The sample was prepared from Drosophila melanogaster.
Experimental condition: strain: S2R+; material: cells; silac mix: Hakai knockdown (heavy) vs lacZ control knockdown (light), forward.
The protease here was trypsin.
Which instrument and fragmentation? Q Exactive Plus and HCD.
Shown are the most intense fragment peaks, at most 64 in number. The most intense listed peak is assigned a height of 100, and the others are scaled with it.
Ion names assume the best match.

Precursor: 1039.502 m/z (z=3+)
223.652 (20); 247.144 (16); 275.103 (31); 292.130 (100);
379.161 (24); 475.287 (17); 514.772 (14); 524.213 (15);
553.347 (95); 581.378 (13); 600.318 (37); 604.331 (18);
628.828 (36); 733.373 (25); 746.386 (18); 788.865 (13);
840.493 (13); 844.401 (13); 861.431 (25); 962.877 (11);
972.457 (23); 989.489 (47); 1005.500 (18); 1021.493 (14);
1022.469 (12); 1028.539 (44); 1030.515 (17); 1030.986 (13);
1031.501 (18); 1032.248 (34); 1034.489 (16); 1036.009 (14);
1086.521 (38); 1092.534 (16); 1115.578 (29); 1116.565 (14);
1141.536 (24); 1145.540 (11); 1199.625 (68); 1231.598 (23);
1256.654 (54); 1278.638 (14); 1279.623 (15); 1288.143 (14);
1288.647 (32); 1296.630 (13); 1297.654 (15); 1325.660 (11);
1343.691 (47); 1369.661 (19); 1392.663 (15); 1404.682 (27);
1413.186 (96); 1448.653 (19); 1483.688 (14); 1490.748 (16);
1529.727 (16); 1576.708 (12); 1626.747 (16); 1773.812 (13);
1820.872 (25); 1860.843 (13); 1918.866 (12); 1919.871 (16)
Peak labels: b2 292.130 | y25²⁺ 1413.186 | y11 1199.625 | y12 1256.654 | y9 989.489 | y13 1343.691 | y11²⁺ 600.318 | y12²⁺ 628.828 | y23²⁺ 13C 1288.647 | b2-NH3 275.103 | y25-NH3²⁺ 1404.682 | y17 1820.872 | y8 861.431 | y7 733.373 | b3 379.161 | y9-NH3 972.457 | y22²⁺ 1231.598 | y24²⁺ 1369.661 | y6 604.331 | y5 475.287 | b13 1626.747 | y14 1490.748 | b4-H2O 524.213 | y23²⁺ 1288.143 | y19²⁺ 1036.009 | b14 1773.812 | b10 1296.630 | y8-NH3 844.401 | b15 1860.843 | y13-H2O 1325.660
Interpretation: YQSYIDYLHISDQFSGPIQQEEGGTLK [near certain, 99%]
Modified residues: none; Monoisotopic mass: 3115.4775 Da; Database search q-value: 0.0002; Measured neutral mass: 3115.484 Da